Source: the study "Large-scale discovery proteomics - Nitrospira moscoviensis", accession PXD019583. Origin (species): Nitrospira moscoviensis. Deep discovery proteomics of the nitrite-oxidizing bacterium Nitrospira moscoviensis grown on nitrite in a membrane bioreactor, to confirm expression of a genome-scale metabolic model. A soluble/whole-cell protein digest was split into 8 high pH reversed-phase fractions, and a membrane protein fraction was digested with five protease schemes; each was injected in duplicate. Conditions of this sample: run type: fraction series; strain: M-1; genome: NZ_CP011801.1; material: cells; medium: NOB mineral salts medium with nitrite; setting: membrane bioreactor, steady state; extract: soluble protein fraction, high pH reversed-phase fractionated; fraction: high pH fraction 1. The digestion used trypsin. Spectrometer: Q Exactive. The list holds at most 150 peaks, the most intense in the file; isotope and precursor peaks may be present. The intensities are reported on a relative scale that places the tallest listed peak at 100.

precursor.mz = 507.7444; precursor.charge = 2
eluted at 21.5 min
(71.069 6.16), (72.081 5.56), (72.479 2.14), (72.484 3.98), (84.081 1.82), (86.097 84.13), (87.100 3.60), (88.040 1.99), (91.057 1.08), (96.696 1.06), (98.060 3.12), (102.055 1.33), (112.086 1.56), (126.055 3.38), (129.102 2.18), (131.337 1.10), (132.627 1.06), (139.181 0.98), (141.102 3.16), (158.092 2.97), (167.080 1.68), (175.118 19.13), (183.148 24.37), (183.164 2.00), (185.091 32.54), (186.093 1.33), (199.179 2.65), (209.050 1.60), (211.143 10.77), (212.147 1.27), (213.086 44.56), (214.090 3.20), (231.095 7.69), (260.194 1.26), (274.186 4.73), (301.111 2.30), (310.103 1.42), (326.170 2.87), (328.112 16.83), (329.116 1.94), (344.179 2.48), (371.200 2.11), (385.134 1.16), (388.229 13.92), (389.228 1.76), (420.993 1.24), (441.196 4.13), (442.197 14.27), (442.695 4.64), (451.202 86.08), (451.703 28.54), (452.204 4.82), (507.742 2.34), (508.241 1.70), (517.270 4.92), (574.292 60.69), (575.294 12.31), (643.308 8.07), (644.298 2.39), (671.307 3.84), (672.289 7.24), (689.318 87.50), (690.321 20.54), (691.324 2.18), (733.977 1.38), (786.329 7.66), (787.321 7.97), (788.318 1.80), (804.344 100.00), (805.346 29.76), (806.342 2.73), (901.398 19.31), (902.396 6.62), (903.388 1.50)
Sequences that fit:
#1 LPDN(+0.98)GENVR (secure, 99%)
PTMs: deamidation on N4
Explained intensity: 92%
Backbone bonds with an ion: 8 of 8
From protein: 2-oxoglutarate:ferredoxin oxidoreductase delta subunit (forD, A0A0K2G932)
Organism: Nitrospira moscoviensis
Annotated peaks:
imm V 72.081
imm L/I 86.097
imm L/I isotope 87.100
imm D 88.040
imm E 102.055
imm R-NH3 112.086
y(1)-NH3 158.092
y(1) 175.118
a(2) 183.148
internal PD-CO 185.091
internal PD-CO isotope 186.093
b(2) 211.143
b(2) isotope 212.147
internal PD 213.086
internal PD isotope 214.090
y(2) 274.186
internal GEN 301.111
b(3) 326.170
internal PDN(+0.98) 328.112
internal PDN(+0.98) isotope 329.116
y(3)-NH3 371.200
internal PDN(+0.98)G 385.134
y(3) 388.229
y(3) isotope 389.228
b(4) 441.196
y(8)-H2O 2+ 442.197
y(8)-H2O 2+ isotope 442.695
y(8) 2+ 451.202
y(8) 2+ isotope 451.703
y(8) 2+ 2nd isotope 452.204
parent 2+ 507.742
parent 2+ isotope 508.241
y(4) 517.270
y(5) 574.292
y(5) isotope 575.294
y(6)-H2O 671.307
y(6)-NH3 672.289
y(6) 689.318
y(6) isotope 690.321
y(6) 2nd isotope 691.324
y(7)-H2O 786.329
y(7)-NH3 787.321
y(7)-NH3 isotope 788.318
y(7) 804.344
y(7) isotope 805.346
y(7) 2nd isotope 806.342
y(8) 901.398
y(8) isotope 902.396